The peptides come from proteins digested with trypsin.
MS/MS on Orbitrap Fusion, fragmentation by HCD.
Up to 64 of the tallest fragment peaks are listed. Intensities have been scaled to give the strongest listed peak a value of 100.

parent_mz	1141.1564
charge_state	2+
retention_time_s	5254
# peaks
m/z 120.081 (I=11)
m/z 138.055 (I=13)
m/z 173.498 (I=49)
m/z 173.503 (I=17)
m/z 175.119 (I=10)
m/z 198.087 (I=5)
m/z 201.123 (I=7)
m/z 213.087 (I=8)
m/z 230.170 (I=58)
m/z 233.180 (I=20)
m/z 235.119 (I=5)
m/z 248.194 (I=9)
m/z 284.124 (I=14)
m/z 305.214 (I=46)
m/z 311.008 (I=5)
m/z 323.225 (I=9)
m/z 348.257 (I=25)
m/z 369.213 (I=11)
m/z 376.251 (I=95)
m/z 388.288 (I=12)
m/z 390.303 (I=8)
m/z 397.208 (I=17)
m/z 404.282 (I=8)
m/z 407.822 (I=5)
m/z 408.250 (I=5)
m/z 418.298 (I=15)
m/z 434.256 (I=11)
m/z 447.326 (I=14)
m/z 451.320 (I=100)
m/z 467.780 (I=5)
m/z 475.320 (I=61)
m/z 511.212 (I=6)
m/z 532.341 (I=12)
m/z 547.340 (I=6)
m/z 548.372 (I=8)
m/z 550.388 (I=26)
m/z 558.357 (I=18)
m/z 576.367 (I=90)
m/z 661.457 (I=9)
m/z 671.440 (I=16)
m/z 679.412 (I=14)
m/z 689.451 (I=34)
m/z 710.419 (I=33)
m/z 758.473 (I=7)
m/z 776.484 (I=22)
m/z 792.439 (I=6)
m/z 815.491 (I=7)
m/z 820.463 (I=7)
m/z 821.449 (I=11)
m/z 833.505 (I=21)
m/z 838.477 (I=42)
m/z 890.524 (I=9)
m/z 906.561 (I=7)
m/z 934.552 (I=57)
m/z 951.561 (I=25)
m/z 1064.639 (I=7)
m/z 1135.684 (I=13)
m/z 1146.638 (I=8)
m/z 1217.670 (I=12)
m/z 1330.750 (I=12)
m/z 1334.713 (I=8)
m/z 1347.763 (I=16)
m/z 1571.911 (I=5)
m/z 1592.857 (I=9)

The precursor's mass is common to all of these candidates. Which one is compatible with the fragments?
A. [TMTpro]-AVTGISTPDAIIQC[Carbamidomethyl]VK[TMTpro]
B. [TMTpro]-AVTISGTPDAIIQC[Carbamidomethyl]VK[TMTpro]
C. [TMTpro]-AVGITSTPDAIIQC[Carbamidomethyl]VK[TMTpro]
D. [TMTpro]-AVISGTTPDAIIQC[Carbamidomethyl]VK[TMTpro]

B fits best. Matched b and y ions by option: 17 for A, 19 for B, 17 for C and 16 for D.

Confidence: firm, 99%
Peak assignments: 451.320 is y1 | 550.388 is y2 | 710.419 is y3 | 838.477 is y4 | 951.561 is y5 | 1064.639 is y6 | 1135.684 is y7 | 1347.763 is y9 | 1592.857 is y12 | 376.251 is b1 | 475.320 is b2 | 576.367 is b3 | 689.451 is b4 | 776.484 is b5 | 833.505 is b6 | 934.552 is b7 | 1146.638 is b9 | 1217.670 is b10 | 1330.750 is b11 | 820.463 is y4-H2O | 821.449 is y4-NH3 | 558.357 is b3-H2O | 671.440 is b4-H2O | 758.473 is b5-H2O | 815.491 is b6-H2O | 348.257 is a1 | 447.326 is a2 | 548.372 is a3 | 661.457 is a4 | 906.561 is a7 | 201.123 is internal-VT | 213.087 is internal-PD | 284.124 is internal-PDA | 397.208 is internal-PDAI | 305.214 is whole tag